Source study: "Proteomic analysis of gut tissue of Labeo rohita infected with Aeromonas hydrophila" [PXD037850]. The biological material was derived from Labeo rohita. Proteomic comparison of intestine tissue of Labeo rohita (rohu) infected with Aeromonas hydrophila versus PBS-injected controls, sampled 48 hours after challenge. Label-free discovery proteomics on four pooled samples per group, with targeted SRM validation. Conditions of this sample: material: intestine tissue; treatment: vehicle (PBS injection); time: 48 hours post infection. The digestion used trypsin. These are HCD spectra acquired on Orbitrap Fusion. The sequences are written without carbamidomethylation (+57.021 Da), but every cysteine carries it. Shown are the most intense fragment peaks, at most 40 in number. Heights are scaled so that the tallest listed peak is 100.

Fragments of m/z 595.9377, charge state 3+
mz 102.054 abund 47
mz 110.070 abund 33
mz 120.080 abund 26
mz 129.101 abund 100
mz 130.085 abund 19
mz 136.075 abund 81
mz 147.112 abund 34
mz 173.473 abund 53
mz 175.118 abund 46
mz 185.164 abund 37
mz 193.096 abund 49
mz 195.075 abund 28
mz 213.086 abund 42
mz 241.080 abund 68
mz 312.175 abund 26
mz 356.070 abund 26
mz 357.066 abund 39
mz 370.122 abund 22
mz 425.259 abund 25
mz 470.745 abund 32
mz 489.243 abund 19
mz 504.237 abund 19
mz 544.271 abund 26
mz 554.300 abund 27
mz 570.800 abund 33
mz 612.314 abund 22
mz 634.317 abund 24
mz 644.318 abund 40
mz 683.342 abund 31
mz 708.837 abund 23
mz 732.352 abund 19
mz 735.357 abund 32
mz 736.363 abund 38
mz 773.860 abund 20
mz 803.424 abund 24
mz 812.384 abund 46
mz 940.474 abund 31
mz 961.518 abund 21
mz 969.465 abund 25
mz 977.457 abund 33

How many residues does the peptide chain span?
Residue count: 14.

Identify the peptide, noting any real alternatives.
[-17.0265]-QEEEM[+15.9949]SLKEEELHR [99%]

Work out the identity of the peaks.
| m/z | ion |
|---|---|
| 102.054 | immonium E |
| 110.070 | immonium H |
| 175.118 | y1 |
| 213.086 | a2 |
| 241.080 | b2 |
| 312.175 | y2 |
| 370.122 | b3 |
| 425.259 | y3 |
| 470.745 | y7++ |
| 554.300 | y4 |
| 570.800 | y9++ |
| 612.314 | y10-CH4SO++ |
| 644.318 | y10++ |
| 683.342 | y5 |
| 708.837 | y11++ |
| 812.384 | y6 |
| 940.474 | y7 |